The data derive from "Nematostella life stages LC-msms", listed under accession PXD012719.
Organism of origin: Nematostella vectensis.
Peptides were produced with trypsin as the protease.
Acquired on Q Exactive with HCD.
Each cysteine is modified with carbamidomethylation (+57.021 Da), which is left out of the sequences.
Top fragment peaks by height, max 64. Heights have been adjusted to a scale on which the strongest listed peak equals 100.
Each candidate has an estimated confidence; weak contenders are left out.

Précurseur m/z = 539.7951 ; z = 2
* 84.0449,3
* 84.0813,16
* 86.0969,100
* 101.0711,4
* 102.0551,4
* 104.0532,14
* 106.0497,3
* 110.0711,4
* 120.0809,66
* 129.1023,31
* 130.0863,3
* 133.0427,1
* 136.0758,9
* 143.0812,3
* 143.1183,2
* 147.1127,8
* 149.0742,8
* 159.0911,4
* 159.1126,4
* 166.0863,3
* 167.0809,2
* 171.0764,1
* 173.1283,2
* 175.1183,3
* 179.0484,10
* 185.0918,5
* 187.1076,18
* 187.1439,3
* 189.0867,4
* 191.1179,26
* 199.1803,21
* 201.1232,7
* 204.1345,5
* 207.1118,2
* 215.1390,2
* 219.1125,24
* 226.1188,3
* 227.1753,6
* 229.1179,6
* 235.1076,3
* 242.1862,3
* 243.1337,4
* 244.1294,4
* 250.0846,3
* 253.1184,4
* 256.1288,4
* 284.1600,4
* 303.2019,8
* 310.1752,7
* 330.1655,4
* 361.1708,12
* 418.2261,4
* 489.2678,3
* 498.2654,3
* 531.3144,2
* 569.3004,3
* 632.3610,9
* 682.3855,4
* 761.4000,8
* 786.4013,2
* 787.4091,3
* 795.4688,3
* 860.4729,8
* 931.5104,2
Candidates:
1) FAVETIDVGK	99%
Mods: none
Precursor mass error: +4.7 ppm
Backbone bonds with an ion: 9 of 9
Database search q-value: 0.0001
Protein's organism: Nematostella vectensis
Precursor neutral mass: 1077.576 Da
Stretches of unproven order: none
Fragment matches: y1 (147.11); y2 (204.13); y3 (303.20); y4 (418.23); y5 (531.31); y6 (632.36); y7 (761.40); y8 (860.47); y9 (931.51); b2 (219.11); y1-H2O (129.10); y1-NH3 (130.09); y2-NH3 (187.11); a2 (191.12); int. TI-CO (187.14); int. VE-CO (201.12); int. TI (215.14); int. VE (229.12); int. VET (330.17); imm. E-H2O (84.04); imm. K-NH3 (84.08); imm. L/I (86.10); imm. E (102.06); imm. F (120.08)